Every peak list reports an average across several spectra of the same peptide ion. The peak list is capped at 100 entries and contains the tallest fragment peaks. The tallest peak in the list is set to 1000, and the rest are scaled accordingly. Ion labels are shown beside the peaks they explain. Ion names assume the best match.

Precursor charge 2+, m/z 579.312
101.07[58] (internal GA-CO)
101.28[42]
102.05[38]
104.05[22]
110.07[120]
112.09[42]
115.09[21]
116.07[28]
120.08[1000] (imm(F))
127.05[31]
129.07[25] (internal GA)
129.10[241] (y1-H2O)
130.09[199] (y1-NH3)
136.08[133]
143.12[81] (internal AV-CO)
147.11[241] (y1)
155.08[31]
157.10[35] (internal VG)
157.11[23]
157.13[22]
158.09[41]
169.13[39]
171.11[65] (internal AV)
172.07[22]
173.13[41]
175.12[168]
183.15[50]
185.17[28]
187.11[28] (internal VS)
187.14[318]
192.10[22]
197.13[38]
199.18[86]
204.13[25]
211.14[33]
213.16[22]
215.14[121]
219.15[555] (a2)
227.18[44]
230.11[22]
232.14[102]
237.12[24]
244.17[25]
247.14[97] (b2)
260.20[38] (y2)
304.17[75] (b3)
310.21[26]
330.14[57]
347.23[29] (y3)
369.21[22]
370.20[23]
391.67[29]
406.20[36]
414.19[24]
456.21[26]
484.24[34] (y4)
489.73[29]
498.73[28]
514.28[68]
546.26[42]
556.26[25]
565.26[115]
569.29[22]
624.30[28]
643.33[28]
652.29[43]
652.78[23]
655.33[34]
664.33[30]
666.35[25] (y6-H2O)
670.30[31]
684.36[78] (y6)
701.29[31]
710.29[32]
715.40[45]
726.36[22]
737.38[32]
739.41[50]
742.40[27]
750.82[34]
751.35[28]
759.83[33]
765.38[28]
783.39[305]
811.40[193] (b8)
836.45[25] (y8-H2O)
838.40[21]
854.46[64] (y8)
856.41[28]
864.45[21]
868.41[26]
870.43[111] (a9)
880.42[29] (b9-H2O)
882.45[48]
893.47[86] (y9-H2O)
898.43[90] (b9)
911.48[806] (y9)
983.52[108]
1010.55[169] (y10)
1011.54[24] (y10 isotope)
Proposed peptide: FVGAVSIDSLK plus a sodium ion in place of a proton (+21.982 Da), site not determined
Confidence: almost certain, 99%
Protein match: Glycine betaine/proline betaine transport system ATP-binding protein ProV (proV, P14175)
Position in protein: 320-330
Species: Escherichia coli

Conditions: Species of origin: Escherichia coli. Fragmentation: HCD.